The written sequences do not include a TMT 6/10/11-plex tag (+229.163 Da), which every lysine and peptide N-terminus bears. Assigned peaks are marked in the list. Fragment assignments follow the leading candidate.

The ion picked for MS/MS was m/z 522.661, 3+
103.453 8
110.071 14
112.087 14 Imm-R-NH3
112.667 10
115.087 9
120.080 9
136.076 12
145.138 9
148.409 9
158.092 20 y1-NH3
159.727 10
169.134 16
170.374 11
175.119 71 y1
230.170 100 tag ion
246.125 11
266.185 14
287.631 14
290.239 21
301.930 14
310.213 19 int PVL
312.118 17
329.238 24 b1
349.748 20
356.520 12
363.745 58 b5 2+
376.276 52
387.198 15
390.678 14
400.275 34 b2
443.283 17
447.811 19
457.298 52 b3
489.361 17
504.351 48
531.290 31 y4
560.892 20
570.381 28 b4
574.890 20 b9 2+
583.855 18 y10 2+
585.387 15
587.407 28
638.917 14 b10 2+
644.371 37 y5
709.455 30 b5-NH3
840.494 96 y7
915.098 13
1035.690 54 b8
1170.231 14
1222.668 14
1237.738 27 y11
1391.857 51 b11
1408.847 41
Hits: {"VAGLRPVLLQDR": 0.99}
Modifications: only the fixed ones; Monoisotopic mass: 1564.9616 Da; Share of listed intensity explained: 58%; Cleavages seen: 10 of 11; Protein match: Transmembrane and coiled-coil domains 4 (TMCO4, A0A8I3MUW6); Taxon: Canis lupus; Neutral mass: 1564.961 Da; Order not fixed by the main ion series: P6-V7

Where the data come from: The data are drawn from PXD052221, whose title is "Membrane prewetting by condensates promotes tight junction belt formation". The sample was taken from Canis lupus familiaris. Recorded for this sample: strain: MDCK-II. Enzymatic digestion was performed using trypsin. The data come from Orbitrap Fusion Lumos.